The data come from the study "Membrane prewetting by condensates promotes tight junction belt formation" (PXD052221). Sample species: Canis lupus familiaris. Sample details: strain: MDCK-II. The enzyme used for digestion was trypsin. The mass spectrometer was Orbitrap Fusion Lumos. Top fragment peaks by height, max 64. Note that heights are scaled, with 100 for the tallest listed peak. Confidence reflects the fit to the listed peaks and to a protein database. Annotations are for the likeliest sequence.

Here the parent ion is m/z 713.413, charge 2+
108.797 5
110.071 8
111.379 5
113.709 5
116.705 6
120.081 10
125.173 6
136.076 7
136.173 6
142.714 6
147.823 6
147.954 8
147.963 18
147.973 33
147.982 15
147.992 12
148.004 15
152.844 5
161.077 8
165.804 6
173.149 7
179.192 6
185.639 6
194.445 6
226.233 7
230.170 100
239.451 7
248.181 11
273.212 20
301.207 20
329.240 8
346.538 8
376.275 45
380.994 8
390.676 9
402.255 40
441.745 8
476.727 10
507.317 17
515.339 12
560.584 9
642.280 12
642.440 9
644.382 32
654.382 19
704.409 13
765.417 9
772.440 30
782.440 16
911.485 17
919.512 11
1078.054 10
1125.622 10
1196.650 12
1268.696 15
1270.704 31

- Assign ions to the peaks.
  120.08 imm(F), 230.17 whole tag, 273.21 a1, 301.21 b1, 376.28 y1, 402.26 b2, 507.32 y2, 515.34 b3, 644.38 b4, 654.38 y3, 704.41 p-H2O++, 765.42 y4-NH3, 772.44 b5, 782.44 y4, 911.49 y5, 919.51 b6, 1125.62 y7

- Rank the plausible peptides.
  {"(+229.16)-ATIEQFMK(+229.16)": "high"}

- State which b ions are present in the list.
  b1, b2, b3, b4, b5 and b6.

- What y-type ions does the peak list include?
  y1, y2, y3, y4, y5 and y7.

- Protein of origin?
  BAG family molecular chaperone regulator 1 (A0A8C0MLZ9), residues 393 to 400; it is shared, with other genes numbering 2.

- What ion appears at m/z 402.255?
  The signal at m/z 402.255 corresponds to b2, namely the first 2 residues (AT), charge 1+.